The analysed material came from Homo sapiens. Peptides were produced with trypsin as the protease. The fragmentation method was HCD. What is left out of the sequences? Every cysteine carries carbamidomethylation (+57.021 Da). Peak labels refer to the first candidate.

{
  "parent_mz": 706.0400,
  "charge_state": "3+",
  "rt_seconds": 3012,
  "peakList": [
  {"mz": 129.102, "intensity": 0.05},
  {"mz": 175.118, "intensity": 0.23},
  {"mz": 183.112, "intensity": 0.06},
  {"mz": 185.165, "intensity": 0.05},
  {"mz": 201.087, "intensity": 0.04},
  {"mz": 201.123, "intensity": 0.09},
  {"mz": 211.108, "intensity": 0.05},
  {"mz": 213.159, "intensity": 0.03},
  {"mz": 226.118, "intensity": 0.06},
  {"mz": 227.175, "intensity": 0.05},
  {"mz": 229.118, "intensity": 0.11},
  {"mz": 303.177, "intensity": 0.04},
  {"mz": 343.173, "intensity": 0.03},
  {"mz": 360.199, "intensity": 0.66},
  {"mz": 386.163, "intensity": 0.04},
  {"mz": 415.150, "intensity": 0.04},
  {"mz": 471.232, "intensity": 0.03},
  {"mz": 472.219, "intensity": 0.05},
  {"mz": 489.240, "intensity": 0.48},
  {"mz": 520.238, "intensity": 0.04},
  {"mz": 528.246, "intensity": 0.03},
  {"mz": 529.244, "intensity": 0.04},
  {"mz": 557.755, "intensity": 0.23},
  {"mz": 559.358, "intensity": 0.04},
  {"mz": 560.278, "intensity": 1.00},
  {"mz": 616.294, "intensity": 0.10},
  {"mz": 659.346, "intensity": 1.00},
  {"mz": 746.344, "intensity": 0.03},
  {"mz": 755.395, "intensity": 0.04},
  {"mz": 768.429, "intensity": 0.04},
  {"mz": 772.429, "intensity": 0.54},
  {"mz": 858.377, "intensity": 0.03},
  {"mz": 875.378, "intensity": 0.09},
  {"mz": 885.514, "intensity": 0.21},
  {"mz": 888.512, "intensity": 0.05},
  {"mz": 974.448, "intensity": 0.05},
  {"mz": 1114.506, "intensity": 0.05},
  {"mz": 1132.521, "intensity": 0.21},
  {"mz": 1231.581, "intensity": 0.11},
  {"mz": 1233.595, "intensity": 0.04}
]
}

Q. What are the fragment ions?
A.
175.118 y1 +R
303.177 y2 +Q
360.199 y3 +G
489.240 y4 +E
560.278 y5 +A
659.346 y6 +V
772.429 y7 +L
885.514 y8 +L
229.118 b2 +EV
746.344 b7
875.378 b8 +E
974.448 b9 +V
1132.521 b11 +TG
1231.581 b12 +V
343.173 y3-NH3
471.232 y4-H2O
472.219 y4-NH3
211.108 b2-H2O
528.246 b5-H2O
1114.506 b11-H2O
201.123 a2
185.165 int(VI-CO)
201.087 int(EA)
213.159 int(VI)
227.175 int(LL)

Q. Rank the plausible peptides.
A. EVIGM(ox)EAEVTGVLLVAEGQR
Match confidence: 90%

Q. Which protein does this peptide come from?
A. RUN and FYVE domain-containing protein 4 (RUFY4, Q6ZNE9), residues 308 to 327.

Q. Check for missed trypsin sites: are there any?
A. None.